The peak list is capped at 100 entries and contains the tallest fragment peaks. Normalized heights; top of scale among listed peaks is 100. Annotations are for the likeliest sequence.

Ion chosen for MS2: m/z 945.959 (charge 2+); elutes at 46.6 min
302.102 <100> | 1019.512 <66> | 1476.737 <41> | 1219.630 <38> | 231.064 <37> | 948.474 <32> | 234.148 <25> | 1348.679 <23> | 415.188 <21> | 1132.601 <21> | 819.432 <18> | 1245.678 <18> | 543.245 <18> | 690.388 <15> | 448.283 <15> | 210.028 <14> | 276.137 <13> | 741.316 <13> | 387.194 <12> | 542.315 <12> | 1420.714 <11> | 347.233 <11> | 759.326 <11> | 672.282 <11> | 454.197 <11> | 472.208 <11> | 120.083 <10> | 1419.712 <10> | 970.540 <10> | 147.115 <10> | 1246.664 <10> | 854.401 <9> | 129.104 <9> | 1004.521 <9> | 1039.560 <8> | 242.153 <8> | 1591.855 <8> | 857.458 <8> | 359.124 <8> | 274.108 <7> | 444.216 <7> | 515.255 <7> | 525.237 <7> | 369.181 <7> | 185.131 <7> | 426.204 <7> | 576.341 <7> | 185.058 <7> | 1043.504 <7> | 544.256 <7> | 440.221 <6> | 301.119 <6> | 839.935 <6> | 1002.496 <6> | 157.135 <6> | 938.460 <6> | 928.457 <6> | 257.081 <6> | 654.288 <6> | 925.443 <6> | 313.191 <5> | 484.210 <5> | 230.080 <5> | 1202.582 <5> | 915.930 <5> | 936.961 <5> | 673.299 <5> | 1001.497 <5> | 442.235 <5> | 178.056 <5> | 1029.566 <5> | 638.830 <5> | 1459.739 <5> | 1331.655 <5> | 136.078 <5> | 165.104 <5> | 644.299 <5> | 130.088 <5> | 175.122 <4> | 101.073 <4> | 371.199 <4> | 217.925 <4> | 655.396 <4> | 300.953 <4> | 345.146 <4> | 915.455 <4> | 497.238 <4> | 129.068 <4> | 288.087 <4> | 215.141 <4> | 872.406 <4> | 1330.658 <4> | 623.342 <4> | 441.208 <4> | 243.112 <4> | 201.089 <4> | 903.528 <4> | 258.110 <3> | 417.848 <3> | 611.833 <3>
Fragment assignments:
  302.102 b3
  1019.512 y9
  1476.737 y14
  1219.630 y11
  231.064 b2
  948.474 y8
  234.148 y2
  1348.679 y12
  415.188 b4
  1132.601 y10
  819.432 y7
  543.245 b6
  690.388 y6
  448.283 y4
  741.316 b8-H2O
  387.194 a4
  1420.714 y13 M+1
  347.233 y3
  759.326 b8
  454.197 b5-H2O
  472.208 b5
  1419.712 y13
  147.115 y1
  854.401 b9-H2O
  129.104 y1-H2O
  242.153 int(ALG)
  274.108 a3
  444.216 a5
  515.255 a6
  525.237 b6-H2O
  185.131 int(AL)
  576.341 y5
  1002.496 y9-NH3
  157.135 int(AL-CO)
  654.288 b7-H2O
  925.443 b10-H2O
  313.191 int(ALGA)
  936.961 precursor-H2O++
  1001.497 y9-H2O
  1331.655 y12-NH3
  130.088 y1-NH3
  101.073 Q immonium
  371.199 int(LGAE)
  345.146 int(GAES)
  129.068 int(GA)
  215.141 int(TL)
  872.406 b9
  1330.658 y12-H2O
  243.112 int(NQ)
  201.089 int(AE)
  258.110 int(GAE)
ID: N(deam)DALGAESIAEENQTLSK - 99%
Modified residues: deamidation on N1 | Monoisotopic mass: 1889.8854 Da

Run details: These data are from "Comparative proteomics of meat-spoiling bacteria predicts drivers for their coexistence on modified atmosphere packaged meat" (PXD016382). Recorded for this sample: material: bacterial cells; medium: meat simulation medium; time: exponential growth phase. Digestion of the proteins employed trypsin. Instrument and fragmentation method: Q Exactive HF-X, HCD.